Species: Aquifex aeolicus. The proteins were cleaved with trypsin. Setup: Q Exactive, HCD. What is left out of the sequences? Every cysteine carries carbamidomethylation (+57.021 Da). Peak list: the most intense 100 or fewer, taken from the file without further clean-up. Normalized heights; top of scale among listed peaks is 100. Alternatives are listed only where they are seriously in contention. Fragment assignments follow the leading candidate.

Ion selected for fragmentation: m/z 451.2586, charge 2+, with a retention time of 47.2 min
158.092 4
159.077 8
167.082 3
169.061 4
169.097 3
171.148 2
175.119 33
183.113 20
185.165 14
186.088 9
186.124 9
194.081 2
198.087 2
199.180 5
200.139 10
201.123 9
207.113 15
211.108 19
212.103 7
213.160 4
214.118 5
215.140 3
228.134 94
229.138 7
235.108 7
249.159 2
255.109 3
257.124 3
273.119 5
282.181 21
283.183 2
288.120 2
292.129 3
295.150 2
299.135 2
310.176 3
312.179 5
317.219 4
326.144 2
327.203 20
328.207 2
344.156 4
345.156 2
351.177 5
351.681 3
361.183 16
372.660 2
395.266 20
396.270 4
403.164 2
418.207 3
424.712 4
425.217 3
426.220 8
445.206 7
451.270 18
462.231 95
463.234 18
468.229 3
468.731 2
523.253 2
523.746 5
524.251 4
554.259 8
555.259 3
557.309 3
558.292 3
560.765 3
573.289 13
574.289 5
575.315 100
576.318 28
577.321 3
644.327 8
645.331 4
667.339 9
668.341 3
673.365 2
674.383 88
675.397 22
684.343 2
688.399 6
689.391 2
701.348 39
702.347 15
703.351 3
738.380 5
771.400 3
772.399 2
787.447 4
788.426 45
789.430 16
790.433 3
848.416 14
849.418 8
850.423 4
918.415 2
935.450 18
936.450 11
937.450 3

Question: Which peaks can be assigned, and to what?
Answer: 175.12 [y1]; 361.18 [y3]; 462.23 [y4]; 575.32 [y5]; 674.38 [y6]; 788.43 [y7]; 228.13 [b2]; 327.20 [b3]; 158.09 [y1-NH3]; 344.16 [y3-NH3]; 445.21 [y4-NH3]; 557.31 [y5-H2O]; 558.29 [y5-NH3]; 771.40 [y7-NH3]; 211.11 [b2-NH3]; 310.18 [b3-NH3]; 200.14 [a2]; 159.08 [int. TG]; 185.17 [int. VI-CO]; 186.12 [int. NV-CO]; 213.16 [int. VI]; 214.12 [int. NV]; 215.14 [int. IT]; 288.12 [int. TGE]; 229.14 [b2+i]; 328.21 [b3+i]; 345.16 [y3-NH3+i]; 463.23 [y4+i]; 576.32 [y5+i]; 577.32 [y5+2i]; 772.40 [y7-NH3+i]; 789.43 [y7+i]; 790.43 [y7+2i]

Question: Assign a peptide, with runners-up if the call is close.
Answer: LNVITGER
Confidence: very high
Alternative assignments: none in contention

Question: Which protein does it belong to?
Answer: Pyruvate carboxylase c-terminal domain (pycA, O67484), residues 375 to 382.

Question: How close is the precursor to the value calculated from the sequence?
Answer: Calculated m/z 451.2587 implies an error of -0.3 ppm.